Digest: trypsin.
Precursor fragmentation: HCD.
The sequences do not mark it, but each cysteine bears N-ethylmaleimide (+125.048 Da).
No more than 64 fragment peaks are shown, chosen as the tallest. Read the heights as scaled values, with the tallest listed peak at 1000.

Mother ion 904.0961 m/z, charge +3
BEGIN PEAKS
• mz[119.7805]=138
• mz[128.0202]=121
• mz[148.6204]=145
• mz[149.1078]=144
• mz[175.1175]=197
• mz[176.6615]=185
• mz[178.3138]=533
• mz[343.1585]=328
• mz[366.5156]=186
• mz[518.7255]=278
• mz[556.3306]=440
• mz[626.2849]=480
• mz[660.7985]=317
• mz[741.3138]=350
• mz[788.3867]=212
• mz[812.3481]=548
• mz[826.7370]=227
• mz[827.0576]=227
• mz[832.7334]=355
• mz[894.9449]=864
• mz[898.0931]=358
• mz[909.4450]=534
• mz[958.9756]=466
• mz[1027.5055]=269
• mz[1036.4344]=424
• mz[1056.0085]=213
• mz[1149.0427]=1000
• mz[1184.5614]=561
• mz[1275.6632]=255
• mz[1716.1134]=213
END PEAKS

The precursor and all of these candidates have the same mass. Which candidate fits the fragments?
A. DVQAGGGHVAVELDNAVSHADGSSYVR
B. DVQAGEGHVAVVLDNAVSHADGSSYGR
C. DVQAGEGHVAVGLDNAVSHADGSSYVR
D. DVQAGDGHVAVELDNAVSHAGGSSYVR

The peptide is DVQAGEGHVAVVLDNAVSHADGSSYGR (B). b and y ions matched to peaks: 4 for A, 16 for B, 8 for C and 4 for D.

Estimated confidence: 0.99
Fragment matches:
* 175.1175 = y(1) +R
* 626.2849 = y(6)
* 741.3138 = y(7) +D
* 812.3481 = y(8) +A
* 1036.4344 = y(10) +SH
* 518.7255 = y(10)^2+
* 660.7985 = y(13)^2+ +NAV
* 909.4450 = y(18)^2+
* 958.9756 = y(19)^2+ +V
* 1027.5055 = y(20)^2+ +H
* 1056.0085 = y(21)^2+ +G
* 1149.0427 = y(23)^2+ +GE
* 1184.5614 = y(24)^2+ +A
* 832.7334 = y(25)^3+ +Q
* 343.1585 = b(3) +DVQ
* 1275.6632 = b(13)
* 788.3867 = b(16)^2+ +DNA
* 898.0931 = prec-H2O^3+